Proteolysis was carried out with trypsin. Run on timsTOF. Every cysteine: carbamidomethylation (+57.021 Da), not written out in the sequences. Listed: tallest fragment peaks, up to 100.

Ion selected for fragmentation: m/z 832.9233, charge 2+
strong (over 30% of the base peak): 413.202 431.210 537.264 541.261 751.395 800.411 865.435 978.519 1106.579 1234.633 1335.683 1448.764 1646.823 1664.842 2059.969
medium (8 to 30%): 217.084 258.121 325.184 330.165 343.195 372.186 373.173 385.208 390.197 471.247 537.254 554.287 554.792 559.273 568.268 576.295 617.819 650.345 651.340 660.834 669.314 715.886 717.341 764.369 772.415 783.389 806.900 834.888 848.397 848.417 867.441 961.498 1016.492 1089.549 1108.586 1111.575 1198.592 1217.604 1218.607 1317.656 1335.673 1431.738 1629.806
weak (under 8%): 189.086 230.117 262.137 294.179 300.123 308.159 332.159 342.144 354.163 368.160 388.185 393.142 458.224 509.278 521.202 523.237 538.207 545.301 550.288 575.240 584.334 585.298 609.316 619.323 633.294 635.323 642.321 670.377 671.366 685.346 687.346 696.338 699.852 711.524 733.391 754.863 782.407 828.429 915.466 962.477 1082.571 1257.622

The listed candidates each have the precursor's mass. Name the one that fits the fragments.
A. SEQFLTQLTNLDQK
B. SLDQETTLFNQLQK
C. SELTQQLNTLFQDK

C, namely SELTQQLNTLFQDK. Matched b and y ions stand at 3 for A, 0 for B and 17 for C.

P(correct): 0.99
Ions assigned:
y2 262.137
y3 390.197
y4 537.264
y5 650.345
y6 751.395
y7 865.435
y8 978.519
y9 1106.579
y10 1234.633
y10++ 617.819
y11 1335.683
y12 1448.764
b2 217.084
b3 330.165
b4 431.210
b5 559.273
b7 800.411
y3-H2O 372.186
y3-NH3 373.173
y6-H2O 733.391
y7-NH3 848.417
y8-NH3 961.498
y9-NH3 1089.549
y10-NH3 1217.604
y10-NH3++ 609.316
y12-NH3 1431.738
y12-H2O++ 715.886
b4-H2O 413.202
b5-H2O 541.261
b6-H2O 669.314
b7-H2O 782.407
b7-NH3 783.389
a2 189.086
a7 772.415
precursor 1664.842
internal LTQ-H2O 325.184
internal LTQ 343.195
y10-NH3 M+1 1218.607